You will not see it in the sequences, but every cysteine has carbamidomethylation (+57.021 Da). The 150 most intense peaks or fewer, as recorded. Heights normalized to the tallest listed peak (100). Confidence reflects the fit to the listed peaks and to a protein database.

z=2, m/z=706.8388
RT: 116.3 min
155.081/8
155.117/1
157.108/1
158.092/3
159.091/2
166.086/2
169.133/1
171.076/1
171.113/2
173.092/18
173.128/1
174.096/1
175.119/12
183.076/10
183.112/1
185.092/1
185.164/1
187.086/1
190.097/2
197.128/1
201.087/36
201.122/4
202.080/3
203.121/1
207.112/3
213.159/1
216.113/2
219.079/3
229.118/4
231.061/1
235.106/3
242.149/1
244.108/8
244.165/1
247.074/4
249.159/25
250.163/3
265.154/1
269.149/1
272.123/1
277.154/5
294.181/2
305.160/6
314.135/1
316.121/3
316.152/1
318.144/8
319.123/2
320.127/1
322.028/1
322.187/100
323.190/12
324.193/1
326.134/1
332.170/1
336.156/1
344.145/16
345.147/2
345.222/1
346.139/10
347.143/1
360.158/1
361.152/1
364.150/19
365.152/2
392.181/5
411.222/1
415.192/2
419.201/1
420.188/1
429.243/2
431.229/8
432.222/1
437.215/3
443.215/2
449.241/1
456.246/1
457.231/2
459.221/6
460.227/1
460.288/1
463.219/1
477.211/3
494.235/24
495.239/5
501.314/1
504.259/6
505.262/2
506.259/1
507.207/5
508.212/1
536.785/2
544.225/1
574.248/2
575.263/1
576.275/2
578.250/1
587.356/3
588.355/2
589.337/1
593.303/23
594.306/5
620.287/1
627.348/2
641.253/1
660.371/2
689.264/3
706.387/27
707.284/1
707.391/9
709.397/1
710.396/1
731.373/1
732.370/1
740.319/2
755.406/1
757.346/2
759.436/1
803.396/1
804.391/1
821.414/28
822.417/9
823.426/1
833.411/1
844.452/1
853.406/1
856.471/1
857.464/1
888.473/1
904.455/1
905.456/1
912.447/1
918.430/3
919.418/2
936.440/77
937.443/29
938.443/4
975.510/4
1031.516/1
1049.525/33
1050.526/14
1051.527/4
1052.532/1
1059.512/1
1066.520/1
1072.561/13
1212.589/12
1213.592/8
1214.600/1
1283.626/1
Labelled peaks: 175.119 y1 +R, 322.187 y2 +F, 437.215 y3 +D, 494.235 y4 +G, 593.303 y5 +V, 821.414 y7 +DL, 936.440 y8 +D, 1049.525 y9 +I, 1212.589 y10 +Y, 1283.626 y11 +A, 201.087 b2 +EA, 364.150 b3 +Y, 157.108 y1-H2O, 158.092 y1-NH3, 305.160 y2-NH3, 419.201 y3-H2O, 420.188 y3-NH3, 477.211 y4-NH3, 576.275 y5-NH3, 803.396 y7-H2O, 804.391 y7-NH3, 918.430 y8-H2O, 919.418 y8-NH3, 1031.516 y9-H2O, 183.076 b2-H2O, 346.139 b3-H2O, 459.221 b4-H2O, 574.248 b5-H2O, 173.092 a2, 336.156 a3, 185.164 int. LV-CO, 201.122 int. ID-CO, 207.112 int. AY-CO, 213.159 int. LV, 229.118 int. ID, 231.061 int. DD, 235.106 int. AY, 249.159 int. YI-CO, 272.123 int. VGD, 277.154 int. YI, 344.145 int. IDD, 392.181 int. YID, 443.215 int. DDLV, 457.231 int. IDDL, 463.219 int. AYID, 507.207 int. YIDD, 174.096 a2 isotope, 250.163 int. YI-CO isotope, 323.190 y2 isotope, 324.193 y2 2nd isotope, 345.147 int. IDD isotope, 347.143 b3-H2O isotope, 365.152 b3 isotope, 460.227 b4-H2O isotope, 495.239 y4 isotope, 508.212 int. YIDD isotope, 594.306 y5 isotope, 822.417 y7 isotope, 823.426 y7 2nd isotope, 937.443 y8 isotope, 938.443 y8 2nd isotope, 1050.526 y9 isotope, 1051.527 y9 2nd isotope, 1052.532 y9 3rd isotope, 1213.592 y10 isotope, 1214.600 y10 2nd isotope
Best candidate: EAYIDDLVGDFR
Certainty: confident, 99%
Close rivals: none
Mods: none; Formula: C63H93N15O22; Theoretical neutral mass: 1411.6620 Da; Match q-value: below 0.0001; Precursor neutral mass: 1411.663 Da

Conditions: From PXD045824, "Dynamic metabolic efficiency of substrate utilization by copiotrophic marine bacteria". The study covers Alteromonas macleodii and Ruegeria pomeroyi DSS-3. Sample conditions: strain: DSS-3; material: cells; medium: acetate. The sample was digested using trypsin. Measurements were performed with Orbitrap Fusion as the instrument.